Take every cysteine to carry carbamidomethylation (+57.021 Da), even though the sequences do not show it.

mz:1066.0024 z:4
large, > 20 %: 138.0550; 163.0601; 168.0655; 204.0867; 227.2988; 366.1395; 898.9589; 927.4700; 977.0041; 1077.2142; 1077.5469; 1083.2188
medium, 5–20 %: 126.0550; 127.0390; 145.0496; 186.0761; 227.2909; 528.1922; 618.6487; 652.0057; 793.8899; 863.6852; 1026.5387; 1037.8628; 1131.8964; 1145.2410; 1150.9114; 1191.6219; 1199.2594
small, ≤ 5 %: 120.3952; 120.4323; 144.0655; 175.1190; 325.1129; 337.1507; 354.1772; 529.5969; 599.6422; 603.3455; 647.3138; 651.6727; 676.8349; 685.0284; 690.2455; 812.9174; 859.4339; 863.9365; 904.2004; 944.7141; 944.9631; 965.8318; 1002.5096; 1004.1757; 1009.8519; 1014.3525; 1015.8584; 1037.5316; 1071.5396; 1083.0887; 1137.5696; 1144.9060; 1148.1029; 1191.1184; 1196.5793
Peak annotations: HexNAc oxonium (204.0867) | b20-NH3++ (1077.5469) | HexNAc fragment oxonium (138.0550) | y16++ (927.4700) | HexNAc-2H2O oxonium (168.0655) | y15++ (898.9589) | Y1+++ (1083.2188) | y17++ (977.0041) | HexHexNAc oxonium (366.1395) | HexNAc-H2O oxonium (186.0761) | Hex2HexNAc oxonium (528.1922) | y13++ (793.8899) | y21++ iso1 (1191.6219) | y16+++ (618.6487) | Y2+++ (1150.9114) | y18++ (1026.5387) | y17+++ iso1 (652.0057) | b3 (354.1772) | y15+++ (599.6422) | y21++ (1191.1184) | b6-NH3 (647.3138) | y11++ (676.8349) | y19++ (1083.0887) | y17+++ (651.6727) | y1 (175.1190) | HexNAc fragment oxonium (144.0655) | y13+++ (529.5969) | y5 (603.3455) | b3-NH3 (337.1507)
Best match: QPQPNVSELVVGPLPHPSYMRDVTVER, glycosylated (about 1216 Da of glycan, composition uncertain) (prob. 90%)
Observed mass: 4259.980 Da

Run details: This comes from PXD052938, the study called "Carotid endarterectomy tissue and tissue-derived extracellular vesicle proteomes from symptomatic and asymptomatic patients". The sample was taken from Homo sapiens. Protease for the digest: trypsin. Acquired on Orbitrap Exploris 480 with HCD.